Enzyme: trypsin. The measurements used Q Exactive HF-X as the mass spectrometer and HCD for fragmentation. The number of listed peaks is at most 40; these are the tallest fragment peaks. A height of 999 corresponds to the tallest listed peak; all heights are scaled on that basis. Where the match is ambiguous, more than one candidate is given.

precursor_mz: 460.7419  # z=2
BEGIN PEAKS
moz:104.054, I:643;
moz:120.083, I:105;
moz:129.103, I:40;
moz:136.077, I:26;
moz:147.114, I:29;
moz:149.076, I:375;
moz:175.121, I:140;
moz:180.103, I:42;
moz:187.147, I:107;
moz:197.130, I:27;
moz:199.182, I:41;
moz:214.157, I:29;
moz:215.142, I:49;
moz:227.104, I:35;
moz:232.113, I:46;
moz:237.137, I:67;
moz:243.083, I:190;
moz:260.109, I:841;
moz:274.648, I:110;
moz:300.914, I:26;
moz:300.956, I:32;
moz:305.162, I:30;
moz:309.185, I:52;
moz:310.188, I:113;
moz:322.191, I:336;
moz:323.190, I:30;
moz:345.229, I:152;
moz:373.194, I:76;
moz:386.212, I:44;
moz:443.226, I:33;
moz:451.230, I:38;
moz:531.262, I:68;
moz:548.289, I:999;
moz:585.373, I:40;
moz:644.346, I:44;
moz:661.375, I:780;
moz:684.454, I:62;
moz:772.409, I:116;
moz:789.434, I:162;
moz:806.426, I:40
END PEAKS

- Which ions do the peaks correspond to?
  175.121: y1 +R, 322.191: y2 +F, 548.289: y4 +PE, 274.648: y4++, 661.375: y5 +L, 789.434: y6 +Q, 260.109: b2 +MQ, 373.194: b3 +L, 305.162: y2-NH3, 531.262: y4-NH3, 644.346: y5-NH3, 772.409: y6-NH3, 386.212: y6-H2O++, 243.083: b2-NH3, 232.113: a2, 227.104: PE internal, 104.054: imm. M, 120.083: imm. F

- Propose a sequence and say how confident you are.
  MQLPEFR, probability 99%

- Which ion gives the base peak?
  mz=548.289; ion=y4; description=the last 4 residues (PEFR), charge 1+

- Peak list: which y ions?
  y1, y2, y4, y5 and y6.

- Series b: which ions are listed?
  b2 and b3.